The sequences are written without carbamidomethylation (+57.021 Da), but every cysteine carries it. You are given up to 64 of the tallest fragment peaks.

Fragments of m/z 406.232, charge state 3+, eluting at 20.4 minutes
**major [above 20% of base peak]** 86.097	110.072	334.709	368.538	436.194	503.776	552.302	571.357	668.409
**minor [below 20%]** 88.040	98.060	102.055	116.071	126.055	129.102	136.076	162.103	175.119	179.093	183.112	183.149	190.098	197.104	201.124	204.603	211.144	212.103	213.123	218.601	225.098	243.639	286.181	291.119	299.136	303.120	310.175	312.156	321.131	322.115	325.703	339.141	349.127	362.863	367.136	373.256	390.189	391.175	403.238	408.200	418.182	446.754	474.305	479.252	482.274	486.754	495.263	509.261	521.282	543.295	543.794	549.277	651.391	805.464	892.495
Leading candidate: LPNSHPPTVVR
Confidence: secure
PTMs: none; Elemental formula: C54H89N17O15; Calculated mass: 1215.6724 Da; Share of listed intensity explained: 81%; Cleavages seen: 9 of 10; Measured neutral mass: 1215.674 Da; Residues whose order the peaks leave open: none
Identified fragments:
ion	m/z
imm. L/I	86.097
imm. H	110.072
y1	175.119
int. TV-H2O	183.112
a2	183.149
int. SH-CO	197.104
int. TV	201.124
b2	211.144
int. PN	212.103
int. SH	225.098
y5++	286.181
int. PNS	299.136
int. NSH-H2O	321.131
y6-H2O++	325.703
y6++	334.709
int. NSH	339.141
y10+++	368.538
y3	373.256
y7++	403.238
int. PNSH	436.194
y8++	446.754
y4	474.305
y9-NH3++	495.263
y9++	503.776
a5	521.282
y10-H2O++	543.295
y10-NH3++	543.794
b5	549.277
y10++	552.302
y5	571.357
y6	668.409
y7	805.464
y8	892.495

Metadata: The sample was sourced from Homo sapiens. Breast milk peptide extracts analysed by HPLC-high resolution MS/MS on a Q Exactive instrument; peptides matched to bovine milk proteins. Sample conditions: material: breast milk. Fragmentation by HCD.